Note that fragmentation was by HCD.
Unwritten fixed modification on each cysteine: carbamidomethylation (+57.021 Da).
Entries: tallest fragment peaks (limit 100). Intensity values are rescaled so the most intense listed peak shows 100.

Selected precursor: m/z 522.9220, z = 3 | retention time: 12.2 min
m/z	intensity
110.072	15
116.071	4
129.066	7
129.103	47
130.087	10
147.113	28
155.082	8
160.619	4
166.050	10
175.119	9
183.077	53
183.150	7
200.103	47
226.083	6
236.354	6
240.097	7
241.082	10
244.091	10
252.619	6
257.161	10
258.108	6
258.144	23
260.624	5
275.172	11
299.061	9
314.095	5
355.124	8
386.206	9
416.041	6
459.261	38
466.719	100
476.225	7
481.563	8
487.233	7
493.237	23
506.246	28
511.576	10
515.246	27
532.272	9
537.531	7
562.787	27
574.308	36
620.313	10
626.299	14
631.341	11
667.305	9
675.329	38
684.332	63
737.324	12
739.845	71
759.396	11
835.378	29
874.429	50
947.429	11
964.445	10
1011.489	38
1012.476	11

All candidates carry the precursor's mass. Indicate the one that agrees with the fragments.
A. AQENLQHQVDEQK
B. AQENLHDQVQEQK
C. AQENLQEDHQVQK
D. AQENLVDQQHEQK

Option B. Matching b and y ions: 7 for A, 11 for B, 7 for C and 7 for D.

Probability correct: 99%
Ion assignments: y12-17^2 739.85; y11^2 684.33; b2-17 183.08; y7 874.43; b2 200.10; y1-18 129.10; b6-18 675.33; y8 1011.49; y8^2 506.25; y1 147.11; y9^2 562.79; y4-17 515.25; y2-17 258.14; immonium H 110.07; y6 759.40; y5 631.34; y2 275.17; int EN 244.09; y2-18 257.16; y1-17 130.09; y3-18 386.21; y4 532.27; int QE-18 240.10; int QE 258.11; int EN-18 226.08